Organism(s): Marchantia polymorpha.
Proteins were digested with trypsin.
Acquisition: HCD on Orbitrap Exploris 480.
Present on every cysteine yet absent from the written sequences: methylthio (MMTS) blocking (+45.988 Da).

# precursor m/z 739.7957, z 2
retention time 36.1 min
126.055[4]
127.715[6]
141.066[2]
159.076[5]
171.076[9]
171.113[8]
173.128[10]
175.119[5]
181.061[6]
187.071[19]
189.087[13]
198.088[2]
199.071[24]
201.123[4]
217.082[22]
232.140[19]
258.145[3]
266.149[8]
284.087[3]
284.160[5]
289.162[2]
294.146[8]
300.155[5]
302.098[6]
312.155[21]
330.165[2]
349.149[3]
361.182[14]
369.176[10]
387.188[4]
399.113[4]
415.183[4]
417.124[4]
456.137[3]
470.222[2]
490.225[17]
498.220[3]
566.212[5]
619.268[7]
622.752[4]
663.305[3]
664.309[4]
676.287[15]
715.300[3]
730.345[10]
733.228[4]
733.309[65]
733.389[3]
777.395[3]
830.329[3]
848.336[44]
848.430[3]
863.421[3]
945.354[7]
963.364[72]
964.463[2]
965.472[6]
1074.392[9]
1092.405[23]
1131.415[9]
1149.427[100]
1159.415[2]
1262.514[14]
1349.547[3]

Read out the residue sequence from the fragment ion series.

Precursor at m/z 739.7957 and 2+, hence neutral mass 1477.577 Da.

Reading the y ions from the C-terminus, with water plus a proton (19.018) as the start:
y1 175.119: +156.101 = R
y2 232.140: +57.021 = G
y3 361.182: +129.042 = E
y4 490.225: +129.043 = E
y5 619.268: +129.043 = E
y6 676.287: +57.019 = G
y7 733.309: +57.022 = G
y8 848.336: +115.027 = D
y9 963.364: +115.028 = D
y10 1092.405: +129.041 = E
y11 1149.427: +57.022 = G
y12 1262.514: +113.087 = L/I
y13 1349.547: +87.033 = S
Last y -> MH+ (whole peptide): 129.04 = E

Stepping through the b ions from the N-terminus, beginning from a proton (1.007):
b2 217.082: +216.075 = possibly D + T, or E + S
b3 330.165: +113.083 = L/I
b4 387.188: +57.023 = G

Spectrum assigned to ESLGEDDGGEEEGR (calc. 1477.580 Da). Telling L from I takes more than these masses.

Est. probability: 0.99
Marked peaks:
| m/z | ion |
|---|---|
| 159.076 | internal-GE-CO |
| 171.113 | internal-LG |
| 173.128 | internal-SL-CO |
| 175.119 | y1 |
| 187.071 | internal-GE |
| 189.087 | a2 |
| 199.071 | b2-H2O |
| 201.123 | internal-SL |
| 217.082 | b2 |
| 232.140 | y2 |
| 258.145 | internal-SLG |
| 284.087 | internal-GED-H2O |
| 300.155 | internal-LGE |
| 302.098 | internal-GED |
| 312.155 | b3-H2O |
| 330.165 | b3 |
| 361.182 | y3 |
| 369.176 | b4-H2O |
| 387.188 | b4 |
| 415.183 | internal-LGED |
| 417.124 | internal-GEDD |
| 490.225 | y4 |
| 498.220 | b5-H2O |
| 566.212 | y11-H2O(2+) |
| 619.268 | y5 |
| 622.752 | y12-H2O(2+) |
| 676.287 | y6 |
| 715.300 | y7-H2O |
| 733.309 | y7 |
| 830.329 | y8-H2O |
| 848.336 | y8 |
| 945.354 | y9-H2O |
| 963.364 | y9 |
| 1074.392 | y10-H2O |
| 1092.405 | y10 |
| 1131.415 | y11-H2O |
| 1149.427 | y11 |
| 1262.514 | y12 |
| 1349.547 | y13 |